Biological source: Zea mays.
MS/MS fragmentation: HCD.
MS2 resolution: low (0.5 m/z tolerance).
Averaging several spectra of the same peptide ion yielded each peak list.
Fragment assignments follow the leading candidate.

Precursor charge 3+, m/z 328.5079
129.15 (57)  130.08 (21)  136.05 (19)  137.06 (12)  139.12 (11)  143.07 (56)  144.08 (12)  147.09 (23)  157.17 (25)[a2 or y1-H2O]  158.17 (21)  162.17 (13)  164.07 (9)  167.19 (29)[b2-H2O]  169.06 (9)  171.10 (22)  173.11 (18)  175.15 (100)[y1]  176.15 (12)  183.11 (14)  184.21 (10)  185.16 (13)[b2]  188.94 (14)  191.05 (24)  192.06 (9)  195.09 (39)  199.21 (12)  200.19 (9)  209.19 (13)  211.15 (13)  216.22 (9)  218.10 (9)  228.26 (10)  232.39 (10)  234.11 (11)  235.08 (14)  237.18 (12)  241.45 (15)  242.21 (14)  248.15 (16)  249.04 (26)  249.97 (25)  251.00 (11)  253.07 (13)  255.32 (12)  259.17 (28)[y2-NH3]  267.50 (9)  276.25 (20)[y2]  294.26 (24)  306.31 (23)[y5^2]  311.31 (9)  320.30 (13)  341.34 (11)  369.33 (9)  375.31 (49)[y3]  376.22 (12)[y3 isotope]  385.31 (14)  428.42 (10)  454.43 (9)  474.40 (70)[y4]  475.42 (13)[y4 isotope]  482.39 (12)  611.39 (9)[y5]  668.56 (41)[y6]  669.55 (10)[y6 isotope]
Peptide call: PSMGHVVTR
Match confidence: 99%
Molecular formula: C41H70N14O12S
Calculated monoisotopic mass: 982.5018 Da
Share of listed intensity explained: 36%